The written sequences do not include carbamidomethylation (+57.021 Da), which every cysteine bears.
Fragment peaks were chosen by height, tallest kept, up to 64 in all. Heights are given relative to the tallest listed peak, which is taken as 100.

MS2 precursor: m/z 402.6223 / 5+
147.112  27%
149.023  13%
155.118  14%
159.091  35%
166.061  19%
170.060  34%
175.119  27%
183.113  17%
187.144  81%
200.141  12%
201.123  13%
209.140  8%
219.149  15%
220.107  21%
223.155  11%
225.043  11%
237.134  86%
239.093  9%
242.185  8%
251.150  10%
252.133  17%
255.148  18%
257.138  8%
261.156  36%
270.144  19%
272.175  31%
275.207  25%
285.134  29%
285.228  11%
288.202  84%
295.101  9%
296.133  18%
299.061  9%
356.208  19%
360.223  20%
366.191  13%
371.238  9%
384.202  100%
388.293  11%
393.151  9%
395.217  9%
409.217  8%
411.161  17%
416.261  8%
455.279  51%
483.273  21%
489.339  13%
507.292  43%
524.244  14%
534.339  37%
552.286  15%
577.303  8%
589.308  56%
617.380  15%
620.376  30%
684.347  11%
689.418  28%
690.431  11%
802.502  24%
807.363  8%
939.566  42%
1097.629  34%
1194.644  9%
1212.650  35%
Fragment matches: y1 = 147.112, a2 = 209.140, b2 = 237.134, y2 = 275.207, int. GTH = 296.133, a3 = 356.208, b3-18 = 366.191, b3 = 384.202, y3 = 388.293, int. GTHI = 409.217, int. DGTH = 411.161, a4 = 455.279, b4 = 483.273, y4 = 489.339, b5-18 = 552.286, b6 = 684.347, y6 = 689.418, y7 = 802.502, y8 = 939.566, y10 = 1097.629, y11-18 = 1194.644, y11 = 1212.650
Interpretation: VHFVSNIDGTHIAETLKK, confident
Calculated monoisotopic mass: 2008.0742 Da; Precursor mass error: +0.5 ppm; Explained intensity: 41%; Bonds covered: 13 of 17; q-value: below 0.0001; Protein's organism: Schistosoma mansoni; Precursor neutral mass: 2008.075 Da

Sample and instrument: Sample origin: Schistosoma mansoni. Sample conditions: material: male posterior third (back end); time: adult, 45 days after mouse infection; sex: male. Protease for the digest: trypsin.